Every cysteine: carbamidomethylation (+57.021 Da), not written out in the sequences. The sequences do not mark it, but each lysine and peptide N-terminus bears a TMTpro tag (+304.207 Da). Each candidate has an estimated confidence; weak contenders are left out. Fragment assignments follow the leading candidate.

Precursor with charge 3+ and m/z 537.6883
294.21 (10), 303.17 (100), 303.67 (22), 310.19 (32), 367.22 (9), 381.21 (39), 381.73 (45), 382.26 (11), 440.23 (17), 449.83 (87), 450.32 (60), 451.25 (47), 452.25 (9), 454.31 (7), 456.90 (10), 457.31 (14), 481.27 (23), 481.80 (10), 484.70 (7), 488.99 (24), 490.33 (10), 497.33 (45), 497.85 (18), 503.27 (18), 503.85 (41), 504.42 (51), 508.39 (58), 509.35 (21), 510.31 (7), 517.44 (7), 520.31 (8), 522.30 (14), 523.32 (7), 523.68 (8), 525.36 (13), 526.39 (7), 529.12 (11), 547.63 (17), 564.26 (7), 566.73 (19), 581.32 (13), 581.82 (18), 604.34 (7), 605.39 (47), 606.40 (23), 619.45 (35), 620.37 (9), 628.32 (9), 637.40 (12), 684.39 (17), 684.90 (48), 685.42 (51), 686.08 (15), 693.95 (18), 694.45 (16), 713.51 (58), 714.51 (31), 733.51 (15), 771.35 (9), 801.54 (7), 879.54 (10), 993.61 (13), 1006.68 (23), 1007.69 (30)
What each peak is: y(3)^2 at 303.17, y(6)^2 at 449.83, b(6)^2 at 454.31, y(2)-H2O at 490.33, b(7)^2 at 503.85, y(2) at 508.39, y(2) isotope at 509.35, y(9)^2 at 604.34, y(3) at 605.39, y(3) isotope at 606.40, b(4) at 713.51, b(4) isotope at 714.51, y(5) at 801.54, b(7) at 1006.68
Putative peptide: VVPLPPVPGK
Conf.: 0.99
Also possible: none
Modifications: only the fixed ones; Intensity explained: 35%; Bond coverage: 6 of 9; Species: Streptomyces formicae; Neutral mass: 1610.043 Da; Residues whose order the peaks leave open: V2-L4, G9-K10

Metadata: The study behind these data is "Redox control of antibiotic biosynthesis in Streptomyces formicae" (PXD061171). The sample was taken from Streptomyces formicae. Conditions of this sample: material: whole-cell biomass; medium: SFM agar; time: 5 days growth. Enzyme: trypsin. Setup: Orbitrap Eclipse, CID. Fragment tolerance: 0.5 m/z.